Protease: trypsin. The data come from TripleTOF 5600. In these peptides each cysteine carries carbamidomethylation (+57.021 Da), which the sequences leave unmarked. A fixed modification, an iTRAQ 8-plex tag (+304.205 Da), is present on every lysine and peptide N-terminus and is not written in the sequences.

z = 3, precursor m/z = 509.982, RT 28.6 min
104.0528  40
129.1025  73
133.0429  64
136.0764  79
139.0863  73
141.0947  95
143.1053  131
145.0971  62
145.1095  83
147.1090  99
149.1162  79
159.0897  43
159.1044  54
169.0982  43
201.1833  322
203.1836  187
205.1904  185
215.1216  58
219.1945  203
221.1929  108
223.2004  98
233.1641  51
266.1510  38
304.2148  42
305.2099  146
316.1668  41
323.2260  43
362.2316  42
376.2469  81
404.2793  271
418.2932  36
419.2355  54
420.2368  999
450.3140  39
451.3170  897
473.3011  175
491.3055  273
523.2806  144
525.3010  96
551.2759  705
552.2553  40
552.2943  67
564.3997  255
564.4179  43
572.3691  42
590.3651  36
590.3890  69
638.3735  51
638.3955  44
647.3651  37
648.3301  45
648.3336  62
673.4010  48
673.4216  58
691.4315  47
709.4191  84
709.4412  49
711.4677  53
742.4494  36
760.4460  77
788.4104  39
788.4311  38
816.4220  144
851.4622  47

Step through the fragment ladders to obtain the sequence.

A neutral mass of 1526.924 Da follows from the precursor at m/z 509.982 with charge 3+.

The b ions, taken from the N-terminus, build up from a proton (1.007):
b1 404.2793: +403.2720 = V with the terminal +304.21
b2 491.3055: +87.0262 = S
b3 590.3890: +99.0835 = V
b4 691.4315: +101.0425 = T
b5 851.4622: +160.0307 = C(+57.02)
Spacing between the final b ion and MH+ minus water: 658.46 = unidentified residues

From these steps alone: VSVTC<gap 658.46>.

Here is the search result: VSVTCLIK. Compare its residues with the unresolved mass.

- LIK(+304.21): calculated 658.468, observed 658.46
The peptide's calculated mass is 1526.932 Da.

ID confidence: near certain
Assigned peaks: {"133.0429": "imm. C(cam)", "305.2099": "whole tag", "404.2793": "b1", "451.3170": "y1", "473.3011": "b2-H2O", "491.3055": "b2", "564.3997": "y2", "572.3691": "b3-H2O", "590.3890": "b3", "673.4216": "b4-H2O", "691.4315": "b4", "851.4622": "b5"}